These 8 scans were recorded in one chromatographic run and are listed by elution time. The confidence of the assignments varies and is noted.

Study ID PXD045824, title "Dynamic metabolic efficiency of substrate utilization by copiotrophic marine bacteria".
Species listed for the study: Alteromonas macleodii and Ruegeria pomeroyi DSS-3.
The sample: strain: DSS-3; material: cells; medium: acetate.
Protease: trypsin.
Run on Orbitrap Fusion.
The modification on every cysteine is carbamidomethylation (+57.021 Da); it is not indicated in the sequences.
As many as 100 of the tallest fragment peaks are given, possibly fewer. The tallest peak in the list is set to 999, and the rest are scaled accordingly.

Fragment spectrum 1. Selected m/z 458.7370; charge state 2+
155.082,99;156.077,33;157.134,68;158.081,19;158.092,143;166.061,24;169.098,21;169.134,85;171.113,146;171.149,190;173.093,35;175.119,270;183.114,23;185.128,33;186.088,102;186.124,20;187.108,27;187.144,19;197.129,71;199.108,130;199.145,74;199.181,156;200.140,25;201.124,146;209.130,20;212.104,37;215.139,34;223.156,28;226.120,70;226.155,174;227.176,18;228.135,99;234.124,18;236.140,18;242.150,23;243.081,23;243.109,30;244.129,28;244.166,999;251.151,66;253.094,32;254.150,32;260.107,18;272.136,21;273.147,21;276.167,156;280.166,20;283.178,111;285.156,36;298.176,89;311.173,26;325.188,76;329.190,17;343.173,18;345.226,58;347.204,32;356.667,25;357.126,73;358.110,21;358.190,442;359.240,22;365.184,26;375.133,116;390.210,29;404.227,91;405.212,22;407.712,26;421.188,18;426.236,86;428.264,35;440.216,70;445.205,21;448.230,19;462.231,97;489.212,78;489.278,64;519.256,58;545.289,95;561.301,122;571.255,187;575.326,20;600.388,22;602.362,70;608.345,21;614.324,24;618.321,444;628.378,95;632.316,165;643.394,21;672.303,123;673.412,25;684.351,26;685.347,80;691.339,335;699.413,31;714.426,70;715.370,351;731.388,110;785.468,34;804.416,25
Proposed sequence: NAVSPAMAR (0.90)
Molecular formula: C37H65N13O12S | Bond coverage: 5 of 8 | Protein: Peptidase, M50 family (SPO2714, Q5LPY2) | Order taken from the database: N1-A2, A6-A8
Ions assigned: y1 = 175.119 | y4 = 448.230 | y5 = 545.289 | y5 2+ = 273.147 | y6 = 632.316 | y7 = 731.388 | b2 = 186.088 | b3 = 285.156 | a2 = 158.092
Further peaks fit a co-eluting peptide: VVPGGVETR (2+, m/z 457.26): b2 = 199.145 | y2 = 276.167 | y3 = 405.212 | y5 = 561.301 | y6 = 618.321 | y7 = 715.370

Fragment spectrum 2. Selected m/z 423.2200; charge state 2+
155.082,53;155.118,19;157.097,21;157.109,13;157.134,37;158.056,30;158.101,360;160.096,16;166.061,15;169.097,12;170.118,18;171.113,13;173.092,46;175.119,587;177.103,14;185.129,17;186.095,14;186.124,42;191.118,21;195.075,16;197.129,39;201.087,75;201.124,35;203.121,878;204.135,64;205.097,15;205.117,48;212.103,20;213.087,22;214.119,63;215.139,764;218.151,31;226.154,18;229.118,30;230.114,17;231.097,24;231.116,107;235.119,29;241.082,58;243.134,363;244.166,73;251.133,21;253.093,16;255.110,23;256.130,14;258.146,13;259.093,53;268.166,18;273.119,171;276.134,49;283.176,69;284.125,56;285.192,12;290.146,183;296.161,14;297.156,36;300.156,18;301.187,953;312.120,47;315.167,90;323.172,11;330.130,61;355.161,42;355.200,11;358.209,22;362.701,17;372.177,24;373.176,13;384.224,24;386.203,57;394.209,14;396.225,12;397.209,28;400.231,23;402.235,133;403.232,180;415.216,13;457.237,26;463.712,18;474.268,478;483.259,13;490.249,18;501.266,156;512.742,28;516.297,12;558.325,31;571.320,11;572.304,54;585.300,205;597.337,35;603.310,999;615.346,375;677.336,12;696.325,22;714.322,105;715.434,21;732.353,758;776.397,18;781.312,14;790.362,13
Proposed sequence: IEEAIDR (0.99)
Molecular formula: C35H60N10O14 | Bond coverage: 6 of 6 | Protein: cysteine-S-conjugate beta-lyase (SPO3220, Q5LNI4) | Order taken from the database: none
Ions assigned: y1 = 175.119 | y2 = 290.146 | y3 = 403.232 | y4 = 474.268 | y5 = 603.310 | y6 = 732.353 | b2 = 243.134 | b3 = 372.177 | y1-H2O = 157.109 | y2-NH3 = 273.119 | y3-NH3 = 386.203 | y4-NH3 = 457.237 | y5-H2O = 585.300 | a2 = 215.139 | AI-CO internal = 157.134 | EA-CO internal = 173.092 | AI internal = 185.129 | EA internal = 201.087 | ID-CO internal = 201.124 | ID internal = 229.118 | EE-CO internal = 231.097 | EE-H2O internal = 241.082 | EE internal = 259.093 | AID internal = 300.156 | EEA-H2O internal = 312.120 | EEA internal = 330.130
Further peaks fit a co-eluting peptide: MVGGVTPGK (2+, m/z 423.23): y2 = 204.135 | b2 = 231.116 | y3 = 301.187 | y4 = 402.235 | y6 = 558.325 | y7 = 615.346

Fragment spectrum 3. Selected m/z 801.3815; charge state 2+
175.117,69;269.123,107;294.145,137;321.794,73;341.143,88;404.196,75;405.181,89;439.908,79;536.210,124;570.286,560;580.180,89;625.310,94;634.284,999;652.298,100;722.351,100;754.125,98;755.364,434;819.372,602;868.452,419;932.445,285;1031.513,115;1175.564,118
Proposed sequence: GTGPNGSVIGQPDQM[Oxidation]K (0.90)
Molecular formula: C65H108N20O25S | Bond coverage: 6 of 15 | Protein: Peptidyl-prolyl cis-trans isomerase (SPO2233, Q5LR96) | Order taken from the database: G1-T2, G3-N5, G6-S7, I9-Q11, P12-Q14, M15-K16
Ions assigned: y2 = 294.145 | y5 = 634.284 | y8 = 932.445 | y9 = 1031.513 | y11 = 1175.564 | y14 2+ = 722.351 | y3-H2O = 404.196 | y3-NH3 = 405.181 | y5-CH4SO = 570.286 | y7-CH4SO = 755.364 | y8-CH4SO = 868.452 | b8-H2O = 652.298 | GPN internal = 269.123 | QPD internal = 341.143

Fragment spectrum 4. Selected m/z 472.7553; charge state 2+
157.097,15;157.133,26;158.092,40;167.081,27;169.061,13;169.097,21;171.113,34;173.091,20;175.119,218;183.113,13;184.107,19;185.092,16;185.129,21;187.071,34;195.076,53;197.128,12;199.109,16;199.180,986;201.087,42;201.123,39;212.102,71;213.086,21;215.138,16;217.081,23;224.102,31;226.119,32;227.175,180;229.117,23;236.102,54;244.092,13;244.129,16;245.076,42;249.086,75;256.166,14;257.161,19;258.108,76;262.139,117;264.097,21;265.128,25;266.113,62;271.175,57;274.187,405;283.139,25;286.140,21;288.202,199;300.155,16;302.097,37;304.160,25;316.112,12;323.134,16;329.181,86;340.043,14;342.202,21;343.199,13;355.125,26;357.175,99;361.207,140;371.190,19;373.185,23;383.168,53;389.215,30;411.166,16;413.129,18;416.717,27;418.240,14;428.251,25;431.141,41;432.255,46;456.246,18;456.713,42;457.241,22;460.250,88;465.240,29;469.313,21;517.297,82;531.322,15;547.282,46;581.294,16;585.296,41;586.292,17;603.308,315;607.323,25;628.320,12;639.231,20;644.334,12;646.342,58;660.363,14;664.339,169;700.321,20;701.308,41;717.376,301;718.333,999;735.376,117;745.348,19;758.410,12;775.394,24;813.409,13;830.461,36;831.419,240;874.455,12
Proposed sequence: IIDEGELR (0.65); LIDEGELR (0.30)
These differ only by I and L, which have the same mass.
Ions assigned, assuming the first: y1 = 175.119 | y2 = 288.202 | y5 = 603.308 | y6 = 718.333 | y7 = 831.419 | b2 = 227.175 | b3 = 342.202 | y1-NH3 = 158.092 | y2-NH3 = 271.175 | y4-NH3 = 457.241 | y5-H2O = 585.296 | y6-H2O = 700.321 | y6-NH3 = 701.308 | y7-H2O = 813.409 | a2 = 199.180 | EG-H2O internal = 169.061 | EG internal = 187.071 | ID-CO internal = 201.123 | DE-CO internal = 217.081 | ID internal = 229.117 | DE internal = 245.076 | GEL internal = 300.155 | DEG internal = 302.097 | EGE internal = 316.112 | DEGE internal = 431.141
Further peaks fit a co-eluting peptide: NPAGFADVR (2+, m/z 473.74): b2 = 212.102 | y2 = 274.187 | b3 = 283.139 | y3 = 389.215 | y4 = 460.250 | y5 = 607.323 | y6 = 664.339 | y7 = 735.376

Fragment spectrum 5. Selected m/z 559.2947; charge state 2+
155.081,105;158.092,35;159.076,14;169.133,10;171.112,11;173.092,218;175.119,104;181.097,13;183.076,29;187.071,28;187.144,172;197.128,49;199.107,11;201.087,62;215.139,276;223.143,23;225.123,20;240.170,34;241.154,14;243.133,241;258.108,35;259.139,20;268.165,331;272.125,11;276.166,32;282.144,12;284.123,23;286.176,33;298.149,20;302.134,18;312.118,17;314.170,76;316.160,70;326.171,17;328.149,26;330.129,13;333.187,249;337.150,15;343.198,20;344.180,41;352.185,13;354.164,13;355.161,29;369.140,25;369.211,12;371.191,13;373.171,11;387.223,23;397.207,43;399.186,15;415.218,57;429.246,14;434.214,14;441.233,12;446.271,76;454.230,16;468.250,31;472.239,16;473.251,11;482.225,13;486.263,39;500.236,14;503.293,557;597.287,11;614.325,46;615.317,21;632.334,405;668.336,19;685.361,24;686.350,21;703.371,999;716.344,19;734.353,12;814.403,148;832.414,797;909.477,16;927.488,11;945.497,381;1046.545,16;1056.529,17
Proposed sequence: ATLEAEGIGTR (0.99)
Molecular formula: C46H80N14O18 | Bond coverage: 10 of 10 | Protein: Transketolase (tkt, Q5LSA3) | Order taken from the database: none
Ions assigned: y1 = 175.119 | y2 = 276.166 | y3 = 333.187 | y4 = 446.271 | y5 = 503.293 | y6 = 632.334 | y7 = 703.371 | y7 2+ = 352.185 | y8 = 832.414 | y9 = 945.497 | y9 2+ = 473.251 | y10 = 1046.545 | b2 = 173.092 | b3 = 286.176 | b4 = 415.218 | y1-NH3 = 158.092 | y2-NH3 = 259.139 | y3-NH3 = 316.160 | y4-NH3 = 429.246 | y6-H2O = 614.325 | y7-H2O = 685.361 | y7-NH3 = 686.350 | y8-H2O = 814.403 | y9-H2O = 927.488 | b2-H2O = 155.081 | b3-H2O = 268.165 | b4-H2O = 397.207 | b6-H2O = 597.287 | a4 = 387.223 | GT internal = 159.076 | GI internal = 171.112 | EA-H2O internal = 183.076 | EG internal = 187.071 | TL-CO internal = 187.144 | TL-H2O internal = 197.128 | EA internal = 201.087 | TL internal = 215.139 | LE-H2O internal = 225.123 | LE internal = 243.133 | AEG internal = 258.108 | EAE-H2O internal = 312.118 | LEA internal = 314.170 | TLE-H2O internal = 326.171 | EAE internal = 330.129 | TLE internal = 344.180 | AEGI internal = 371.191

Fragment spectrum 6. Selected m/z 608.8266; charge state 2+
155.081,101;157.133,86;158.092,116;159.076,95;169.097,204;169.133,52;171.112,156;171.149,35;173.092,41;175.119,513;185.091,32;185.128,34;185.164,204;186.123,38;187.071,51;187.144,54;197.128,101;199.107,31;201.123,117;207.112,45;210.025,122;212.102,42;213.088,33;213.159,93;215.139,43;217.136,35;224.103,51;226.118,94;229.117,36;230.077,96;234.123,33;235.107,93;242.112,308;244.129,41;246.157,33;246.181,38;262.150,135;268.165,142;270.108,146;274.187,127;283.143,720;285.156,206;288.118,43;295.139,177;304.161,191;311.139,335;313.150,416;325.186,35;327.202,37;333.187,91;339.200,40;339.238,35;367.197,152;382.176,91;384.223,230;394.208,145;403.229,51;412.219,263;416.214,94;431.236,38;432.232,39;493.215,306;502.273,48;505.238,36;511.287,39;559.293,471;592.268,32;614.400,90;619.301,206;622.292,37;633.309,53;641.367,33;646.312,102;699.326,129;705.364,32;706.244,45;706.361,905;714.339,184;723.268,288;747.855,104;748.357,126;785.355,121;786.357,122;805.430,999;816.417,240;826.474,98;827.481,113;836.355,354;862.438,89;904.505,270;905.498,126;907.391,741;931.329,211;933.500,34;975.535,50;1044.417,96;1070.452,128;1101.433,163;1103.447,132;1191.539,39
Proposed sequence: SGPAVVFGAGGAAR (0.99)
Molecular formula: C53H85N17O16 | Bond coverage: 9 of 13 | Protein: Shikimate dehydrogenase (NADP(+)) (aroE, Q5LLN1) | Order taken from the database: S1-P3, G10-A12
Ions assigned: y1 = 175.119 | y2 = 246.157 | y5 = 431.236 | y6 = 502.273 | y7 = 559.293 | y8 = 706.361 | y9 = 805.430 | y10 = 904.505 | y11 = 975.535 | b3 = 242.112 | b4 = 313.150 | b5 = 412.219 | b6 = 511.287 | y1-NH3 = 158.092 | b3-H2O = 224.103 | b4-H2O = 295.139 | b5-H2O = 394.208 | a4 = 285.156 | a5 = 384.223 | GPA internal = 226.118 | PAV internal = 268.165 | GPAV internal = 325.186
Further peaks fit a co-eluting peptide: FYALDDCGTR (2+, m/z 609.27): b2 = 311.139 | y3 = 333.187 | b3 = 382.176 | y4 = 493.215 | y6 = 723.268 | y7 = 836.355 | y8 = 907.391 | y9 = 1070.452

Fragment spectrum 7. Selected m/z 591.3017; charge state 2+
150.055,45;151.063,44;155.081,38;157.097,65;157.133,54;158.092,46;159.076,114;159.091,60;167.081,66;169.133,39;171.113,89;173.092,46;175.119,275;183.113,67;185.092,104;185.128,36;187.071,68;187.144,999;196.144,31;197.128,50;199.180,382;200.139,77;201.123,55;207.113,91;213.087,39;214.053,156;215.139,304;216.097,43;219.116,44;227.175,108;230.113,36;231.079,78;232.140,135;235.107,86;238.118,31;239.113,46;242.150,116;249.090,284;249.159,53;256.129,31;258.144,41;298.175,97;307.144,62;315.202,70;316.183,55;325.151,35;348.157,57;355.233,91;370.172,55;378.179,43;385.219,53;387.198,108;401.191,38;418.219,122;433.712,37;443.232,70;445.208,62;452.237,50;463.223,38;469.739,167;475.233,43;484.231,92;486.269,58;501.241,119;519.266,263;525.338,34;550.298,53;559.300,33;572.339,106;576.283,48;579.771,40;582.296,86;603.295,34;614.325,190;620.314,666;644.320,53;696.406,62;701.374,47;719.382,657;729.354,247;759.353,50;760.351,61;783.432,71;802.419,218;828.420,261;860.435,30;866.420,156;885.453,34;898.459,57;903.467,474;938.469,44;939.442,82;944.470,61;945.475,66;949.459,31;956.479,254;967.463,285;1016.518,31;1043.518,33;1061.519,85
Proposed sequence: TLTM[Oxidation]VTTWGR (0.99)
Molecular formula: C51H84N14O16S | Bond coverage: 8 of 9 | Protein: Bacterial extracellular solute-binding protein, family 7 (SPO2573, Q5LQB9) | Order taken from the database: T1-L2
Ions assigned: y1 = 175.119 | y2 = 232.140 | y3 = 418.219 | y4 = 519.266 | y5 = 620.314 | y6 = 719.382 | y7 = 866.420 | y7 2+ = 433.712 | y8 = 967.463 | y8 2+ = 484.231 | b2 = 215.139 | b3 = 316.183 | b4 = 463.223 | y1-NH3 = 158.092 | y3-NH3 = 401.191 | y6-H2O = 701.374 | y7-CH4SO = 802.419 | y8-CH4SO = 903.467 | y8-H2O = 949.459 | y8-CH4SO 2+ = 452.237 | y8-H2O 2+ = 475.233 | b2-H2O = 197.128 | b3-H2O = 298.175 | b4-H2O = 445.208 | a2 = 187.144 | p-CH4SO 2+ = 559.300 | p-H2O 2+ = 582.296 | VT-H2O internal = 183.113 | VT internal = 201.123 | TM[Oxidation]-H2O internal = 231.079 | TM[Oxidation] internal = 249.090 | TM[Oxidation]V internal = 348.157 | W immonium = 159.091
Further peaks fit a co-eluting peptide: GEQTAIIYDSPITHTK (3+, m/z 591.97): b2 = 187.071 | y3 = 385.219 | y4 = 486.269 | y6 = 696.406 | y7 = 783.432 | y8 = 898.459 | y9 = 1061.519

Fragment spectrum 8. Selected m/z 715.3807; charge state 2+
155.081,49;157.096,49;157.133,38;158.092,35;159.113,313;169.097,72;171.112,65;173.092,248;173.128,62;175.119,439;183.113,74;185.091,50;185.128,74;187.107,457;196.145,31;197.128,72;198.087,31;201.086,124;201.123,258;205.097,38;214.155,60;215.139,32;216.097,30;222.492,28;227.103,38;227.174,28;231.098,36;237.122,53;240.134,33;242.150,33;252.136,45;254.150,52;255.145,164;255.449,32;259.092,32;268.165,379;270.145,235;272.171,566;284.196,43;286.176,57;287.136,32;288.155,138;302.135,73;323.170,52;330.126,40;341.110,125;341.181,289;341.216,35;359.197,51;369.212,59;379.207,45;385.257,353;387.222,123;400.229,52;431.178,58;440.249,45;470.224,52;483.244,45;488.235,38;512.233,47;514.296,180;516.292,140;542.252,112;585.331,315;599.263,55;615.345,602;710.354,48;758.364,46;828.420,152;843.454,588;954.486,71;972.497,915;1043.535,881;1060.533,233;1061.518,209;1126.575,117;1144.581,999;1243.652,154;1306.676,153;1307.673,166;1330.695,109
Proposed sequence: VSVTAEEVTELPR (0.99)
Molecular formula: C61H104N16O23 | Bond coverage: 10 of 12 | Protein: Methylenetetrahydrofolate--tRNA-(uracil-5-)-methyltransferase TrmFO (trmFO, Q5LST0) | Order taken from the database: V1-S2, E7-V8
Ions assigned: y1 = 175.119 | y2 = 272.171 | y3 = 385.257 | y4 = 514.296 | y5 = 615.345 | y7 = 843.454 | y8 = 972.497 | y9 = 1043.535 | y10 = 1144.581 | y11 = 1243.652 | b2 = 187.107 | b3 = 286.176 | b4 = 387.222 | y1-NH3 = 158.092 | y2-NH3 = 255.145 | y8-H2O = 954.486 | y10-H2O = 1126.575 | b2-H2O = 169.097 | b3-H2O = 268.165 | b4-H2O = 369.212 | b5-H2O = 440.249 | a2 = 159.113 | TA-H2O internal = 155.081 | TA internal = 173.092 | VT-CO internal = 173.128 | VT-H2O internal = 183.113 | AE internal = 201.086 | VT internal = 201.123 | TE internal = 231.098 | EE internal = 259.092 | SVT-H2O internal = 270.145 | SVT internal = 288.155 | TAE internal = 302.135 | AEE internal = 330.126 | TAEE internal = 431.178